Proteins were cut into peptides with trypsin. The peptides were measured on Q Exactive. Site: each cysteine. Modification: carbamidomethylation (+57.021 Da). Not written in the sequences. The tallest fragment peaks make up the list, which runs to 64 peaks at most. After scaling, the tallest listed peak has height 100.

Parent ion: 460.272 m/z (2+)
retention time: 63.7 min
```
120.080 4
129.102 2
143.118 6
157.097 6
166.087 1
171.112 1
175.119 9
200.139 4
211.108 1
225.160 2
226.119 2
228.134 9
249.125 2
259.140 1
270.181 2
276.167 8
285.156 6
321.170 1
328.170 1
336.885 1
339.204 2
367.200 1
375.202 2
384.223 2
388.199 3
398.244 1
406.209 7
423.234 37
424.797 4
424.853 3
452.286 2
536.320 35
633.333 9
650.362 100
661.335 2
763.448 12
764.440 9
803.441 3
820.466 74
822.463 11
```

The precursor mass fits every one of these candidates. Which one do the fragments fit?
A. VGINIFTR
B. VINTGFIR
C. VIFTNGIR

A fits best.

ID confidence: 0.99
Peak annotations:
120.08	immonium F
129.10	a2
143.12	int(GI-CO)
157.10	b2
171.11	int(GI)
175.12	y1
200.14	int(IN-CO)
228.13	int(IN)
249.13	int(FT)
259.14	y2-NH3
270.18	b3
276.17	y2
285.16	int(GIN)
367.20	b4-NH3
375.20	int(NIF)
384.22	b4
406.21	y3-NH3
423.23	y3
536.32	y4
633.33	y5-NH3
650.36	y5
763.45	y6
803.44	y7-NH3
820.47	y7